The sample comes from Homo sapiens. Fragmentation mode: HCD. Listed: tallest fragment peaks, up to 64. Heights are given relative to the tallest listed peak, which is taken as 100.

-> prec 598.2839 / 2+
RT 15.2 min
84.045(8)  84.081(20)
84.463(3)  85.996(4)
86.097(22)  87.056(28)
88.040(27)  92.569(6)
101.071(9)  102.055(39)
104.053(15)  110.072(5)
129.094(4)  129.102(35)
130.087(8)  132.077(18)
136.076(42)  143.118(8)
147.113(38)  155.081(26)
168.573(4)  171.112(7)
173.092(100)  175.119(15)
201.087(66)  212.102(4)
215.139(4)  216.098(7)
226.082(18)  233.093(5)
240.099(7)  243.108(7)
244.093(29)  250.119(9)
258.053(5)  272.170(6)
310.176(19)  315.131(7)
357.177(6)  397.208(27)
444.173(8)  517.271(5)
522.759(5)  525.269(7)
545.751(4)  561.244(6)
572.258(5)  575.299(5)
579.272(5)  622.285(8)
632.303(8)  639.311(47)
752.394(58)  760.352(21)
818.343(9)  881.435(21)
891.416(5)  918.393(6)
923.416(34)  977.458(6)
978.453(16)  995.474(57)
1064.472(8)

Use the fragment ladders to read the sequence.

With m/z 598.2839 and charge 2+, the precursor has a neutral mass of 1194.553 Da.

y ladder as read from the C-terminus, with water plus a proton (19.018) as the base:
y1 147.113: +128.095 = K
y2 310.176: +163.063 = Y
y3 397.208: +87.032 = S
y4 525.269: +128.061 = Q
y5 639.311: +114.042 = N
y6 752.394: +113.083 = L/I
y7 881.435: +129.041 = E
y8 995.474: +114.039 = N
Mass difference, last y ion to MH+: 200.09 = maybe A + E; order not shown

b series, N-terminal end first, starting from the mass of a proton (1.007):
b2 201.087: +200.080 = maybe A + E; order not shown
b3 315.131: +114.044 = N
b4 444.173: +129.042 = E

Together the steps give <gap 200.080>NELNQSYK, with each open stretch written as its mass. L stands for leucine or isoleucine, which have the same mass.

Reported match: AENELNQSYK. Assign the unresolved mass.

200.080 Da is AE, whose residues add up to 200.080.
Peptide mass: 1194.552 Da (calculated).

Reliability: 0.99
Peak annotations:
y1: 147.11
y2: 310.18
y3: 397.21
y4: 525.27
y5: 639.31
y6: 752.39
y7: 881.44
y8: 995.47
b2: 201.09
b3: 315.13
b4: 444.17
y1-18: 129.10
y1-17: 130.09
y5-17: 622.29
y8-18: 977.46
y8-17: 978.45
a2: 173.09
int. QS: 216.10
int. EN-18: 226.08
int. NQ: 243.11
int. EN: 244.09
int. NEL: 357.18
imm E-18: 84.05
imm K-17: 84.08
imm L/I: 86.10
imm N: 87.06
imm Q: 101.07
imm E: 102.06
imm Y: 136.08